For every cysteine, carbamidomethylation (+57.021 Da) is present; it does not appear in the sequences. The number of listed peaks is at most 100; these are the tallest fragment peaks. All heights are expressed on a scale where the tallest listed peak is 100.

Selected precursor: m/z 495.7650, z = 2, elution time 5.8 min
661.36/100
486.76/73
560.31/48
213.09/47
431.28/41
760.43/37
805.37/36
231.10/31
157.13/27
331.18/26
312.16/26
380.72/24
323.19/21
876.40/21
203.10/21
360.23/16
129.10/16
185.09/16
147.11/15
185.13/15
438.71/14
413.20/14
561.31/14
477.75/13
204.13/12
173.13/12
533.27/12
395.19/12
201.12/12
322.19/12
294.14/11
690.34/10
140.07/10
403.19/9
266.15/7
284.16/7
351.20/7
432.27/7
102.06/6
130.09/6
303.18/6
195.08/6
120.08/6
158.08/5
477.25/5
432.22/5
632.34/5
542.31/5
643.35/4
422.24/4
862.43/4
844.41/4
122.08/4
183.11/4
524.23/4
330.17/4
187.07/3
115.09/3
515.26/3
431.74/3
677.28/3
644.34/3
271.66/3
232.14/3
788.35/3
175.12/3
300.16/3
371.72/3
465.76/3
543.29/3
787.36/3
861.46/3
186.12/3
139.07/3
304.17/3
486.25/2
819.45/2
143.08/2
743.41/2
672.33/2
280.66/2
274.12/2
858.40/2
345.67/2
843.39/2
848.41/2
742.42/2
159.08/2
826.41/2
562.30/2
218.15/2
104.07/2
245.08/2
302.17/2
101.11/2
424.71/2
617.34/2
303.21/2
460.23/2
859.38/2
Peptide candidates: {"ETVTEAGRK": "very high"}
Chemical formula: C40H71N13O16
Calculated monoisotopic mass: 989.5142 Da
Mass error: +1.3 ppm
Backbone bonds with an ion: 7 of 8
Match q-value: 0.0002
Organism: Marchantia polymorpha
Neutral mass: 989.515 Da
Order taken from the database: E1-T2
Fragment matches: 101.11 [Imm-K], 102.06 [a1], 129.10 [y1-H2O], 130.09 [y1-NH3], 147.11 [y1], 173.13 [int. TV-CO], 183.11 [int. TV-H2O], 201.12 [int. TV], 203.10 [a2], 213.09 [b2-H2O], 231.10 [b2], 271.66 [y5-H2O++], 280.66 [y5++], 302.17 [a3], 303.21 [y2], 312.16 [b3-H2O], 330.17 [b3], 331.18 [y6++], 360.23 [y3], 371.72 [y7-H2O++], 380.72 [y7++], 413.20 [b4-H2O], 422.24 [y8-H2O++], 431.28 [y4], 486.76 [prec-H2O++], 543.29 [y5-NH3], 560.31 [y5], 643.35 [y6-H2O], 661.36 [y6], 742.42 [y7-H2O], 743.41 [y7-NH3], 760.43 [y7], 826.41 [b8-H2O], 844.41 [b8]

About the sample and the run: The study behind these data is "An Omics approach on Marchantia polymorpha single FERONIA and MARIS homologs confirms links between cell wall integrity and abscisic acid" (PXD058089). Sample: Marchantia polymorpha. Experimental condition: run type: fraction series; material: thallus with rhizoids; pooled conditions: Tak-1, Tak-2, Mpfer-1, Mpmri-1; extract: strong cation exchange fractionation; fraction: SCX fraction 6. The peptides come from proteins digested with trypsin. Instrument: Q Exactive Plus, HCD.